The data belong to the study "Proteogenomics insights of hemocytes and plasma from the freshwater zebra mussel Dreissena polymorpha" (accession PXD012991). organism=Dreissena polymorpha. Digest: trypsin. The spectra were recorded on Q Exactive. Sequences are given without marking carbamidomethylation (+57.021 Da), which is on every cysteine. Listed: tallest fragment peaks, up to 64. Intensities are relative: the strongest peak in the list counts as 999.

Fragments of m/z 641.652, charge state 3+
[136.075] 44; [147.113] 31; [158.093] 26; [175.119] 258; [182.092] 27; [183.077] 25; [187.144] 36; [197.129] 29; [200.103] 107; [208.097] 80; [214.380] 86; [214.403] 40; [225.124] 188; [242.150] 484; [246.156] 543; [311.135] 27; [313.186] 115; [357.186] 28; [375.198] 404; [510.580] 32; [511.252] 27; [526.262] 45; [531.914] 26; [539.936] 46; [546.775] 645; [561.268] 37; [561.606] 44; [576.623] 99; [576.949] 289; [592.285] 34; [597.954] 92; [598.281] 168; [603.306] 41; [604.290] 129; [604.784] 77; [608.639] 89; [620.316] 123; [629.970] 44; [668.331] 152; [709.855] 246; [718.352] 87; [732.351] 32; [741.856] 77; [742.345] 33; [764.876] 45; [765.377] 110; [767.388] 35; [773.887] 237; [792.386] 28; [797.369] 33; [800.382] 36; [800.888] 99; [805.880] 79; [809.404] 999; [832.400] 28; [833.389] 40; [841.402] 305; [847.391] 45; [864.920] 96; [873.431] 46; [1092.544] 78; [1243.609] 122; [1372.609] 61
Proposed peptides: {"LQAQM(ox)KDFGRELDEAR": "99%"}
Modifications: oxidation on M5 | Theoretical neutral mass: 1921.9316 Da | Share of listed intensity explained: 70% | Bond coverage: 11 of 15 | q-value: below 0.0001 | Protein match: Myosin motor domain-containing protein (DPMN_026642, A0A9D4RDQ0) | Position in protein: 1543-1558 | Protein's organism: Dreissena polymorpha | Observed mass: 1921.934 Da
Marked peaks:
[136.075] 44 unknown; [147.113] 31 unknown; [158.093] 26 y1-NH3; [175.119] 258 y1; [182.092] 27 unknown; [183.077] 25 unknown; [187.144] 36 unknown; [197.129] 29 unknown; [200.103] 107 internal-QA; [208.097] 80 unknown; [214.380] 86 unknown; [214.403] 40 unknown; [225.124] 188 b2-NH3; [242.150] 484 b2; [246.156] 543 y2; [311.135] 27 unknown; [313.186] 115 b3; [357.186] 28 y3-H2O; [375.198] 404 y3; [510.580] 32 unknown; [511.252] 27 unknown; [526.262] 45 unknown; [531.914] 26 unknown; [539.936] 46 unknown; [546.775] 645 y9^2; [561.268] 37 y14^3; [561.606] 44 y14^3 iso1; [576.623] 99 unknown; [576.949] 289 unknown; [592.285] 34 unknown; [597.954] 92 unknown; [598.281] 168 unknown; [603.306] 41 y5; [604.290] 129 y10^2; [604.784] 77 unknown; [608.639] 89 unknown; [620.316] 123 precursor-CH4SO^3; [629.970] 44 unknown; [668.331] 152 y11^2; [709.855] 246 y12-CH4SO^2; [718.352] 87 unknown; [732.351] 32 y6; [741.856] 77 y12^2; [742.345] 33 unknown; [764.876] 45 unknown; [765.377] 110 unknown; [767.388] 35 unknown; [773.887] 237 y13-CH4SO^2; [792.386] 28 unknown; [797.369] 33 y13-NH3^2; [800.382] 36 unknown; [800.888] 99 unknown; [805.880] 79 y13^2; [809.404] 999 y14-CH4SO^2; [832.400] 28 y14-H2O^2; [833.389] 40 unknown; [841.402] 305 y14^2; [847.391] 45 unknown; [864.920] 96 unknown; [873.431] 46 unknown; [1092.544] 78 y9; [1243.609] 122 unknown; [1372.609] 61 unknown